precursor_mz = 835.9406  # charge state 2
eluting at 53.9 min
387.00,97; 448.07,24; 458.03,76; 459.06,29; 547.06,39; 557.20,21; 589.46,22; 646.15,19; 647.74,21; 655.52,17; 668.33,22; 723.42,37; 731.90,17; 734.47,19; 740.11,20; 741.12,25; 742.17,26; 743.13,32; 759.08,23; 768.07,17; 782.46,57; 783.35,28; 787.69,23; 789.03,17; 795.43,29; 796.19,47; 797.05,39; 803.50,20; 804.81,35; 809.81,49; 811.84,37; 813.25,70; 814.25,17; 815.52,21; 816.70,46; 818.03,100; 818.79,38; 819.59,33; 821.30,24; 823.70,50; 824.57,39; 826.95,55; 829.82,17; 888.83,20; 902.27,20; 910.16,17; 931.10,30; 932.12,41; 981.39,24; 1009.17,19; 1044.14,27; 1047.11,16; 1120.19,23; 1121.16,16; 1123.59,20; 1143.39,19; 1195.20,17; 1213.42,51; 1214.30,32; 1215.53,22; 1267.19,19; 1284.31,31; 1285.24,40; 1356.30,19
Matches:
#1 NSINVVLTSADVAPDR (confidence 0.99)
Mods: none
Chemical formula: C70H119N21O26
Monoisotopic mass: 1669.8635 Da
Explained intensity: 23%
Cleavages seen: 6 of 15
Measured neutral mass: 1669.867 Da
Assigned peaks: y3 (387.00) | y4 (458.03) | y5 (557.20) | y7 (743.13) | y11 (1143.39) | b7 (740.11) | b12 (1213.42) | b10-H2O (981.39) | parent-H2O 2+ (826.95) | y4 isotope (459.06) | b12 isotope (1214.30)

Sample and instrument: Peptides were generated by digestion with trypsin. MS2 fragmentation method: CID. Fragment tolerance: 0.5 m/z.